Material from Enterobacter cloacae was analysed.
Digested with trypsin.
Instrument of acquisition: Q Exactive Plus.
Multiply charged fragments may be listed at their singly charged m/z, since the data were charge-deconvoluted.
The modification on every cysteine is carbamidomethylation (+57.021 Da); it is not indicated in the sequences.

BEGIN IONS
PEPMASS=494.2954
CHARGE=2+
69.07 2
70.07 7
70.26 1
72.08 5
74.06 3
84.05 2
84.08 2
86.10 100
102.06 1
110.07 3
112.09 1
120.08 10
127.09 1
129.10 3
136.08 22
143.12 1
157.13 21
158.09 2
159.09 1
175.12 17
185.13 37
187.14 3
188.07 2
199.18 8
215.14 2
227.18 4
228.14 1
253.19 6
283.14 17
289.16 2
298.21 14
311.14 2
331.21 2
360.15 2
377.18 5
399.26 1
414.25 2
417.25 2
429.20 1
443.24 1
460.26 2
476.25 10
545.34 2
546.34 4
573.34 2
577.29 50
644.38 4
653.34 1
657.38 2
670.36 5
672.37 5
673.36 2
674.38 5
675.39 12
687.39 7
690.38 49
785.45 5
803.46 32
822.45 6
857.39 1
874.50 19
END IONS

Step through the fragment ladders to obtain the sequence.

The precursor has m/z 494.2954 and charge 2+, which gives a neutral mass of 986.576 Da.

The y ladder begins at 19.018 (water plus a proton) and is read from the C-terminus:
y1 175.12: +156.10 = R
y3 377.18: +202.06 = a gap (could be A + M, or D + S, in either order)
y4 476.25: +99.07 = V
y5 577.29: +101.04 = T
y6 690.38: +113.09 = L/I
y7 803.46: +113.08 = L/I
y8 874.50: +71.04 = A
Last y ion to MH+: 113.08 = L/I

b series, read from the N-terminus, beginning at a proton (1.007):
b2 185.13: +184.12 = a gap (could be A + L/I, in either order)
b3 298.21: +113.08 = L/I

What the steps support is LALLTV<gap 202.06>R; they leave the rest open. I and L are not distinguished.

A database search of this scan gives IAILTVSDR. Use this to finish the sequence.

202.06 Da is SD, whose residues add up to 202.059.
Whole peptide: calculated 986.576 Da, measured 986.576.

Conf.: 0.99
Ion assignments: 86.10 -> Imm-L/I | 577.29 -> y5 | 690.38 -> y6 | 185.13 -> b2 | 803.46 -> y7 | 157.13 -> a2 | 874.50 -> y8 | 175.12 -> y1 | 298.21 -> b3 | 476.25 -> y4 | 199.18 -> int. IL-CO | 72.08 -> Imm-V | 377.18 -> y3 | 785.45 -> y7-H2O | 672.37 -> y6-H2O | 227.18 -> int. IL | 74.06 -> Imm-T | 187.14 -> int. LT-CO | 360.15 -> y3-NH3 | 215.14 -> int. LT | 158.09 -> y1-NH3 | 673.36 -> y6-NH3 | 399.26 -> int. AILT | 112.09 -> Imm-R-NH3